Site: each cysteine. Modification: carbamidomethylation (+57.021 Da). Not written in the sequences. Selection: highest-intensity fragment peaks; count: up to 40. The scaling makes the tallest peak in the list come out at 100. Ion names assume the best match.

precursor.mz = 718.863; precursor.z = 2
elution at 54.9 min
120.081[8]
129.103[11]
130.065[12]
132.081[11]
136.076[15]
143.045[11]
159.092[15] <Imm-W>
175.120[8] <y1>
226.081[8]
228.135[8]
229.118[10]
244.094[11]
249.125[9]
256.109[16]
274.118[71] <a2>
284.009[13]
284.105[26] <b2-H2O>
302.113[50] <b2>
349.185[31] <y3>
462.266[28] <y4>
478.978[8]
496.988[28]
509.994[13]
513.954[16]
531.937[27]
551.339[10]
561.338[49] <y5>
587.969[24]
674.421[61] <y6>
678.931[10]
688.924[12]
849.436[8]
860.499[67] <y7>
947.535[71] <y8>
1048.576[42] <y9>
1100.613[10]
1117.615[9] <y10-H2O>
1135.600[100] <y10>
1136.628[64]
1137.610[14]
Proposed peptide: N[+0.9840]WSTSWIVLSSR
Conf.: 99%
Mods: deamidation on N1 | Calculated mass: 1435.7096 Da | Intensity explained: 62% | Backbone bonds with an ion: 9 of 11 | From protein: Rho GTPase-activating protein 15 (ARHGAP15, Q53QZ3) | Position in protein: 101-112 | Species: Homo sapiens | Neutral mass: 1435.711 Da | Stretches of unproven order: N1-W2

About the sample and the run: The sample under study is from Homo sapiens. Protease for the digest: trypsin. These are HCD spectra.